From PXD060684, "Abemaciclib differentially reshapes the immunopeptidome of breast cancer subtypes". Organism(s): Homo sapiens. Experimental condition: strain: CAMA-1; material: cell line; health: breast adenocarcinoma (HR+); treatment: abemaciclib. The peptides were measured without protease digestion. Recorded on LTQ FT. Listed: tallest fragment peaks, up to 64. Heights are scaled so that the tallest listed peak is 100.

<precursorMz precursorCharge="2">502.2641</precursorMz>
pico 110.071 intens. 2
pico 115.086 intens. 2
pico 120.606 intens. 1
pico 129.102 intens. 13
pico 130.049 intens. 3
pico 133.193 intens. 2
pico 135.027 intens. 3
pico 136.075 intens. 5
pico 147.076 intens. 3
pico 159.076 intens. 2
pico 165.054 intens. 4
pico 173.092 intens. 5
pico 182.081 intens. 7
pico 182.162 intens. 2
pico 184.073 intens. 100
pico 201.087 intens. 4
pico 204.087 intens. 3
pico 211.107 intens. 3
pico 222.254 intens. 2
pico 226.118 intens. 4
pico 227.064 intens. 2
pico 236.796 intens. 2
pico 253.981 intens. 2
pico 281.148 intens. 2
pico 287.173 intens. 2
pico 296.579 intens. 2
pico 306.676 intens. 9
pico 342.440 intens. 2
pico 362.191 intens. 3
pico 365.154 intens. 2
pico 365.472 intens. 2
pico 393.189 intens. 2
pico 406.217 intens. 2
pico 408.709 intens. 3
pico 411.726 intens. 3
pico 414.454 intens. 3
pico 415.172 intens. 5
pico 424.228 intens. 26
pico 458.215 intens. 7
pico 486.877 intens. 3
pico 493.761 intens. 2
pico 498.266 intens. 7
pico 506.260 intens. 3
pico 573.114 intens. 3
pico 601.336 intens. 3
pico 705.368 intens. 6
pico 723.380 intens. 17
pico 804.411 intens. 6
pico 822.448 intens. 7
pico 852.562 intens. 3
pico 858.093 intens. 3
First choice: GTKPNPQVY - 99%
PTMs: none
Formula: C45H70N12O14
Precursor mass error: +0.2 ppm
Matched intensity: 20%
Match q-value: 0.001
Peak labels: 136.075 [immonium Y], 159.076 [b2+], 182.081 [y1+], 281.148 [y2+], 287.173 [b3+], 362.191 [b7++], 411.726 [b8++], 498.266 [b5+], 506.260 [y4+], 705.368 [b7-H2O+], 723.380 [b7+], 822.448 [b8+]